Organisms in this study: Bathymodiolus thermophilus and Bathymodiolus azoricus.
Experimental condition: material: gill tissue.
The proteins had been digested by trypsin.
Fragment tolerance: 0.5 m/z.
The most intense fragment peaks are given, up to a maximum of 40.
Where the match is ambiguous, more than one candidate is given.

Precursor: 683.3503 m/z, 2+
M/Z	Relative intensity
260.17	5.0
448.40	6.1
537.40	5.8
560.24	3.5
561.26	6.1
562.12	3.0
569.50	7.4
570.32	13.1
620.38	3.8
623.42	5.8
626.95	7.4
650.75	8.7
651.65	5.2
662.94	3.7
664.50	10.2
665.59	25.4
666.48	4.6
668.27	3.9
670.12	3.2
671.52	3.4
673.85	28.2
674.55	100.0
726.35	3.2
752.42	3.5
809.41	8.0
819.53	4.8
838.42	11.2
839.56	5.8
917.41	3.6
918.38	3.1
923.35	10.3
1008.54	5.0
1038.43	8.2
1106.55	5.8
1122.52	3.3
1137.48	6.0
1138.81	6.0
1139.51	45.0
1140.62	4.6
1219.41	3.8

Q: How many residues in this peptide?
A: It contains 12 residues.

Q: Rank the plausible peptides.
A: ILTDNGEYAEIK (prob. 0.99)

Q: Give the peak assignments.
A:
y2: 260.17
y5: 623.42
y6: 752.42
y7: 809.41
y8: 923.35
y9: 1038.43
y10: 1139.51
y10(2+): 570.32
y11(2+): 626.95
b10: 1106.55
y10-NH3: 1122.52
y10-H2O(2+): 561.26
b7-NH3: 726.35
precursor-H2O(2+): 674.55
y10 isotope: 1140.62

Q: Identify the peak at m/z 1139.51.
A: m/z 1139.51 is due to y10, that is, the last 10 residues (TDNGEYAEIK), charge 1+.

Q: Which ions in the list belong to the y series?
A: y2, y5, y6, y7, y8, y9, y10 and y11.